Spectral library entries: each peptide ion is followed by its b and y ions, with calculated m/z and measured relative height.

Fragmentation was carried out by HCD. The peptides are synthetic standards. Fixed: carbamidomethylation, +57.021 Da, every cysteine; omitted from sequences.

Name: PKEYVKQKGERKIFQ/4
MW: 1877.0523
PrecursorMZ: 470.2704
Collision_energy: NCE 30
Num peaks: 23
147.076 85 y1
226.155 25 b2
294.145 15 y2
355.198 10 b3
373.216 5 b6++
421.251 5 y10+++
437.245 5 b7++
439.248 5 y7++
503.296 20 y8++
508.628 10 y12+++
518.261 10 b4
528.979 10 b13+++
551.642 45 y13+++
567.325 35 y9++
578.002 45 b14+++
594.340 100 y14+++
617.329 20 b5
631.372 40 y10++
680.907 15 y11++
745.424 10 b6
762.438 10 y12++
826.960 10 y13++
877.489 5 y7

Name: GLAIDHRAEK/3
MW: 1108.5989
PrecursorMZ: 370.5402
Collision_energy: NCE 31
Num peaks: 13
147.113 27 y1
171.113 37 b2
242.150 8 b3
276.155 4 y2
320.680 74 y5++
347.193 3 y3
378.193 46 y6++
434.735 39 y7++
470.261 100 b5
503.294 13 y4
640.353 66 y5
755.379 67 y6
868.464 2 y7

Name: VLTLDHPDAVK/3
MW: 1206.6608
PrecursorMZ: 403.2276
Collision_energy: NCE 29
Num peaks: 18
147.113 50 y1
213.160 31 b2
246.181 9 y2
265.153 9 y5++
314.207 2 b3
317.218 22 y3
333.682 23 y6++
391.196 28 y7++
432.245 11 y4
447.738 32 y8++
498.261 100 y9++
529.298 96 y5
554.803 25 y10++
666.357 36 y6
781.384 60 y7
894.468 17 y8
962.494 6 b9
995.516 5 y9

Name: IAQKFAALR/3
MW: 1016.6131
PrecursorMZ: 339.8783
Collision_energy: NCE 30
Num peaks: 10
175.119 19 y1
185.128 8 b2
288.203 8 y2
353.224 12 y6++
359.240 22 y3
417.253 6 y7++
430.277 48 y4
452.772 9 y8++
577.346 100 y5
705.441 57 y6

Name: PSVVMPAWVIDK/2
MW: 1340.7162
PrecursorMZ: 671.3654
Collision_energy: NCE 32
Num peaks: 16
147.113 9 y1
185.092 43 b2
262.140 14 y2
284.160 58 b3
375.224 18 y3
383.229 37 b4
474.292 14 y4
514.269 13 b5
660.372 14 y5
682.359 22 b7
731.409 8 y6
828.461 100 y7
959.502 48 y8
1058.570 54 y9
1157.639 19 y10
1244.671 29 y11

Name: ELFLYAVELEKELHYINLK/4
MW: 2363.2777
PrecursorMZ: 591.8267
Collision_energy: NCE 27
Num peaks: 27
147.113 2 y1
243.134 9 b2
260.197 2 y2
374.240 2 y3
390.202 3 b3
394.227 3 y6++
450.769 6 y7++
467.270 2 y11+++
487.324 3 y4
510.284 3 y12+++
515.290 2 y8++
543.307 12 y13+++
566.986 38 y14+++
579.338 3 y9++
621.340 100 y15+++
643.859 5 y10++
650.387 6 y5
659.035 32 y16+++
700.401 13 y11++
708.058 23 y17+++
764.922 30 y12++
787.446 5 y6
814.456 27 y13++
849.975 28 y14++
931.507 24 y15++
988.049 3 y16++
1029.573 1 y8

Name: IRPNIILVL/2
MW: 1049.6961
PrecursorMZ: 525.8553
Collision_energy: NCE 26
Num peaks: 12
132.102 8 y1
231.170 24 y2
270.192 2 b2
297.690 3 b5++
344.254 2 y3
354.232 33 b6++
410.774 41 b7++
460.308 14 b8++
594.372 21 b5
707.456 51 b6
820.540 100 b7
919.609 20 b8

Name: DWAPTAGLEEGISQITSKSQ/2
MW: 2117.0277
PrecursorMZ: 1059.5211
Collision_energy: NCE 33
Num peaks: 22
147.076 7 y1
234.108 18 y2
302.114 100 b2
362.203 32 y3
373.151 29 b3
449.235 41 y4
470.203 3 b4
550.283 58 y5
571.251 2 b5
642.288 7 b6
663.367 20 y6
774.399 6 y15++
791.426 9 y7
812.394 3 b8
873.449 35 y17++
878.458 27 y8
908.968 5 y18++
941.436 2 b9
991.542 4 y9
1048.563 15 y10
1177.606 9 y11
1306.649 7 y12

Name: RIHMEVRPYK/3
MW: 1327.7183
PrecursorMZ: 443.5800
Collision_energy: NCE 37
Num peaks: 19
147.113 17 y1
204.129 28 b3++
269.650 4 b4++
270.192 36 b2
310.176 9 y2
331.703 5 y5++
334.171 15 b5++
383.705 2 b6++
407.251 100 b3
461.744 10 y7++
510.282 10 b8++
538.292 7 b4
563.330 7 y4
591.814 4 b9++
662.398 31 y5
667.334 16 b5
766.403 5 b6
791.441 28 y6
922.482 12 y7

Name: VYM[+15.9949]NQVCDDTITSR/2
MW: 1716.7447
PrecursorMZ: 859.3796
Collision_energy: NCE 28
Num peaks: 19
175.119 7 y1
262.151 13 y2
263.139 11 b2
363.199 29 y3
410.174 15 b3
476.283 8 y4
524.217 9 b4
577.330 17 y5
652.276 14 b5
692.357 14 y6
728.314 10 y12++
751.344 8 b6
807.384 20 y7
809.845 8 y13++
967.415 100 y8
1066.483 66 y9
1194.542 19 y10
1308.585 41 y11
1455.620 6 y12

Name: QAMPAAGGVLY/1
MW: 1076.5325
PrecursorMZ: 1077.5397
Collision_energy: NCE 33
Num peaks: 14
200.103 29 b2
295.165 12 y2
331.143 60 b3
428.196 9 b4
499.233 15 b5
508.277 4 y5
570.270 17 b6
579.314 4 y6
627.292 6 b7
684.313 19 b8
747.404 100 y8
783.382 22 b9
878.444 22 y9
896.466 9 b10

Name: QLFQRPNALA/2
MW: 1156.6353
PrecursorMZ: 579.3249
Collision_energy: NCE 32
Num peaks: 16
203.139 11 y2
242.150 13 b2
389.218 8 b3
442.741 1 b7++
478.259 7 b8++
485.272 5 y5
517.277 2 b4
534.801 6 b9++
641.373 14 y6
673.378 3 b5
769.432 27 y7
770.431 7 b6
884.474 3 b7
916.500 100 y8
955.511 13 b8
1029.584 11 y9

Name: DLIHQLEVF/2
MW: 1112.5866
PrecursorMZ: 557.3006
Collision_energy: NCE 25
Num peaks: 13
166.086 74 y1
229.118 6 b2
265.155 27 y2
360.706 2 b6++
425.227 16 b7++
474.761 4 b8++
479.261 5 b4
607.320 14 b5
720.404 19 b6
772.399 2 y6
849.446 100 b7
885.483 2 y7
948.515 61 b8